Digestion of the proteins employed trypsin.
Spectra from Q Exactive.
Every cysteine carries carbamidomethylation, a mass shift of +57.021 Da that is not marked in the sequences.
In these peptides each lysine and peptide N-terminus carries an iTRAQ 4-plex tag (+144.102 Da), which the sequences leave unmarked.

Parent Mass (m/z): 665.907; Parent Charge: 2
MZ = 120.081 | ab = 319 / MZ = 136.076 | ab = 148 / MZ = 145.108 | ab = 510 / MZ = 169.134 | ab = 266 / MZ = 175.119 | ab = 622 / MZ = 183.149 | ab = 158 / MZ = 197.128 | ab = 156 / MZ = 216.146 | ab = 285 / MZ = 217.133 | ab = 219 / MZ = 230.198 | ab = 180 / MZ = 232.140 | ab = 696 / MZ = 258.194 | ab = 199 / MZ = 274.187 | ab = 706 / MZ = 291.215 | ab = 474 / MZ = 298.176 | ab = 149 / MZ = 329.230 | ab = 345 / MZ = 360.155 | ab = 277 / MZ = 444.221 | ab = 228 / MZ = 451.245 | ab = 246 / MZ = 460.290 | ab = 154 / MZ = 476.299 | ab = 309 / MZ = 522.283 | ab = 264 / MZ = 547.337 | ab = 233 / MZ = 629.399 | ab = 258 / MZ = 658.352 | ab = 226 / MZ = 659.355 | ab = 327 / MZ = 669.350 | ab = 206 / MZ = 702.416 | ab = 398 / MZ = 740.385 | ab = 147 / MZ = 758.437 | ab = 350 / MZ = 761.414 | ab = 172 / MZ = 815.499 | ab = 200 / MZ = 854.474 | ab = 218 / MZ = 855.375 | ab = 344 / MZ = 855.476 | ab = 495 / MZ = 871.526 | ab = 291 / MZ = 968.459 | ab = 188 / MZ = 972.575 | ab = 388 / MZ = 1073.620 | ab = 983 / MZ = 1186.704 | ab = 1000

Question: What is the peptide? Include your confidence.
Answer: LTTLELLEVR
Chance of being right: 99%

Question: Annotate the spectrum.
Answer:
y1	175.12
y2	274.19
y5	629.40
y6	758.44
y7	871.53
y8	972.58
y9	1073.62
b1	258.19
b3	460.29
b5	702.42
b6	815.50
a1	230.20
intact tag	145.11

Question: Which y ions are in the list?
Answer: y1, y2, y5, y6, y7, y8 and y9.

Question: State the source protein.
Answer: Spectrin beta chain, non-erythrocytic 1 (Sptbn1, Q62261), residues 2079 to 2088.

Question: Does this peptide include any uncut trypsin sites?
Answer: No missed sites.